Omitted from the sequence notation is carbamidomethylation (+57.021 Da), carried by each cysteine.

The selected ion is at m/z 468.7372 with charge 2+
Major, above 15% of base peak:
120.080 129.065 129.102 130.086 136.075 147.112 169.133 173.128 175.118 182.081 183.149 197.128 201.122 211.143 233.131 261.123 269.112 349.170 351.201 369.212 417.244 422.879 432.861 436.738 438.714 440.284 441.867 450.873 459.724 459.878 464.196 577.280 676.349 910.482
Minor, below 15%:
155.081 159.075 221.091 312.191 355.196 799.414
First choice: M[Oxidation]LVLDSDK
Probability: 0.99
Bond coverage: 5 of 7 | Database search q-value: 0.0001 | Source protein: Mitogen-activated protein kinase 14 (Mapk14, P47811) | Neutral mass: 935.460 Da | Residues the ladder does not order: M1-L2, S6-D7
Interpreted peaks:
233.131 a2
129.102 y1-18
676.349 y6
197.128 b2-64
577.280 y5
147.112 y1
261.123 b2
130.086 y1-17
436.738 p-64^2+
349.170 y3
464.196 y4

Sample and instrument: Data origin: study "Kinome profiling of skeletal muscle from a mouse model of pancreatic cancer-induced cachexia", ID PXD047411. Biological source: Mus musculus. Recorded for this sample: strain: C57BL/6J; material: quadriceps muscle; extract: multiplexed kinase inhibitor bead enrichment. Protein digestion was performed with trypsin. MS/MS on Q Exactive HF, fragmentation by HCD.